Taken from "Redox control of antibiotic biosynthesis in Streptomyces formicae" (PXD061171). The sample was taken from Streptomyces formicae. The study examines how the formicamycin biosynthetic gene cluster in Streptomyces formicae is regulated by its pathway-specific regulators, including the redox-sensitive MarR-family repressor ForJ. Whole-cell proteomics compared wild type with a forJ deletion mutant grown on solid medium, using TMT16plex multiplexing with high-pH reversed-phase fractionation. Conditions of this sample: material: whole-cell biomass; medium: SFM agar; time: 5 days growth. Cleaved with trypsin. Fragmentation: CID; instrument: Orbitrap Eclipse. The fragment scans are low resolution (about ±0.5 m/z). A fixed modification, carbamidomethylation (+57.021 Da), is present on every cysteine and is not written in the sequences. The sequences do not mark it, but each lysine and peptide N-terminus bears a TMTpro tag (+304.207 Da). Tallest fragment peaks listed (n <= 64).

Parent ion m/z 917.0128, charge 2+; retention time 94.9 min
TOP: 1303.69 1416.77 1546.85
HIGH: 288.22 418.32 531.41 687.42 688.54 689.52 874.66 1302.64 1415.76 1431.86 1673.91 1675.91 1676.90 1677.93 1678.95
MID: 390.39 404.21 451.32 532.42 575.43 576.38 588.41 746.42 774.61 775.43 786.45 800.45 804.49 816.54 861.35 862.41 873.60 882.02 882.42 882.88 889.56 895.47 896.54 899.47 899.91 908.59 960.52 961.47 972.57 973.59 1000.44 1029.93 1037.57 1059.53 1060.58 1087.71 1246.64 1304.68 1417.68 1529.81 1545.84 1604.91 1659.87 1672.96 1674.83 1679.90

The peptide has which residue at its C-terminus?
R (arginine).

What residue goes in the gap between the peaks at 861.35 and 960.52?
The gap is 99.17, which matches valine (V), residue mass 99.07.

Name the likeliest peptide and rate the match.
IIGWVVNTQDDLR
Posterior probability: 0.99

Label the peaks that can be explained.
y2 (288.22), a1 (390.39), b1 (418.32), b2 (531.41), b2 M+1 (532.42), b3 (588.41), a4 (746.42), b4 (774.61), y7 (861.35), b5 (873.60), y8 (960.52), b6 (972.57), y9 (1059.53), y11 (1302.64), y12 (1415.76), b11 (1545.84)